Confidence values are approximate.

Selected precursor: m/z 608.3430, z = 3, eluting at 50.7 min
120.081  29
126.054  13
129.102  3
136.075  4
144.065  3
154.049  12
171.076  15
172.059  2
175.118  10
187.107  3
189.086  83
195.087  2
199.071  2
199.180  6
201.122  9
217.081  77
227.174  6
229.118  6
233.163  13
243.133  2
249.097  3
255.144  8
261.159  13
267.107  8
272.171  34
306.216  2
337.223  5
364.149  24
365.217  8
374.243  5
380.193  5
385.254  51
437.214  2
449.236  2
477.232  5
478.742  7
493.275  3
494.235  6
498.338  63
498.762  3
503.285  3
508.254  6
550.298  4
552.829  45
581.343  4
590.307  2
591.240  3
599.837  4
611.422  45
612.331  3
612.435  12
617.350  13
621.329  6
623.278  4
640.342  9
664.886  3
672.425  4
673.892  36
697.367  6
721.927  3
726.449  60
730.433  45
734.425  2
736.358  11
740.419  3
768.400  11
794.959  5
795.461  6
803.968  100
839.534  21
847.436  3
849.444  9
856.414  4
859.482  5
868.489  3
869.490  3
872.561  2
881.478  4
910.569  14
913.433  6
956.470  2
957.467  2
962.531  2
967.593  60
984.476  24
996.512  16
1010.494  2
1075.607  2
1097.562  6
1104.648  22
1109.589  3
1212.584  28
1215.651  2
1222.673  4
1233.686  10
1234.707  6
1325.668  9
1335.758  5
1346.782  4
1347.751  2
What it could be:
  SEFLLEHGAIDLIIPR [good, 90%]
Modified residues: none
Chemical formula: C84H135N21O24
Calculated monoisotopic mass: 1821.9989 Da
Precursor error: +4.5 ppm
Cleavages seen: 15 of 15
Measured neutral mass: 1822.007 Da
Annotated peaks:
immonium F: 120.081
y1: 175.118
a2: 189.086
int HG: 195.087
b2-H2O: 199.071
int LL-CO: 199.180
int ID-CO: 201.122
b2: 217.081
int LL: 227.174
int ID: 229.118
int FL-CO: 233.163
int LE: 243.133
int EH-H2O: 249.097
y2-NH3: 255.144
int FL: 261.159
int EH: 267.107
y2: 272.171
y5 2+: 306.216
b3: 364.149
int FLL: 374.243
int LEH: 380.193
y3: 385.254
int LEHG: 437.214
a4: 449.236
b4: 477.232
int LLEH: 493.275
y4: 498.338
int EFLL: 503.285
y10 2+: 552.829
y5: 611.422
y11 2+: 617.350
y12-H2O 2+: 664.886
y12 2+: 673.892
y6: 726.449
y13 2+: 730.433
y14-H2O 2+: 794.959
y14-NH3 2+: 795.461
y14 2+: 803.968
y7: 839.534
b7: 856.414
y15-H2O 2+: 859.482
y15 2+: 868.489
y8: 910.569
b8: 913.433
y9: 967.593
b9: 984.476
b10: 1097.562
y10: 1104.648
b11: 1212.584
y11: 1233.686
b12: 1325.668
y12: 1346.782

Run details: Digestion was done with trypsin. The instrument in this experiment was LTQ Orbitrap Elite; ions were fragmented by HCD.